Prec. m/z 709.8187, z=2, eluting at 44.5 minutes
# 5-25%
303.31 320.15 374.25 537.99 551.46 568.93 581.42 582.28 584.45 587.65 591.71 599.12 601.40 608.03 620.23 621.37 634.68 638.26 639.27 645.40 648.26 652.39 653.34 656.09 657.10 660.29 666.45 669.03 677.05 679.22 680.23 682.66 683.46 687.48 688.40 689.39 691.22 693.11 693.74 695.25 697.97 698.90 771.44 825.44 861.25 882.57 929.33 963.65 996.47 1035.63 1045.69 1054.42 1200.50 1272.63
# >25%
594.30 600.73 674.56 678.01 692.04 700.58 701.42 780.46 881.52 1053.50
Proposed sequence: AFM[Oxidation]GDTADGYAGVK, probability 99%
Precursor mass error: +3.1 ppm | Share of listed intensity explained: 41% | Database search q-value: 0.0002 | Source protein: 5'-3' exonuclease (NWMN_1350, A0A0H3K8J5) | Residues: 184-197 | Taxon: Staphylococcus aureus | Neutral mass: 1417.623 Da
Peaks accounted for:
y(3)	303.31
y(4)	374.25
y(6)	594.30
y(12)++	600.73
b(6)-H2O	621.37
b(6)	639.27
y(13)++	674.56
precursor-H2O++	700.58
y(8)	780.46
b(8)	825.44
y(9)	881.52
y(9) iso1	882.57
y(10)	996.47
y(11)	1053.50
y(11) iso1	1054.42
y(12)	1200.50
b(13)	1272.63

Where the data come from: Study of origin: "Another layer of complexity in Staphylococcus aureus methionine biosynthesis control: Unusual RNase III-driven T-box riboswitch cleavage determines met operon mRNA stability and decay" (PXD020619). In terms of species, the sample is from Staphylococcus aureus subsp. aureus str. Newman. Glass-bead lysis, TCEP reduction, iodoacetamide alkylation, tryptic in-solution digest, C18 ZipTip desalting; nanoLC (20 cm C18, 180 min acetonitrile gradient) on Orbitrap Elite/Velos Pro, full scan at 60,000 resolution, top-20 CID MS/MS in ion trap. Experimental condition: strain: Newman; material: cells; medium: chemically defined medium without methionine; treatment: methionine addition after methionine deprivation; dose: 10 mM methionine; time: 60 min after methionine addition; method: Orbitrap Elite, label-free. Protease: trypsin. Fragmentation used: CID. Fragment tolerance: 0.5 m/z.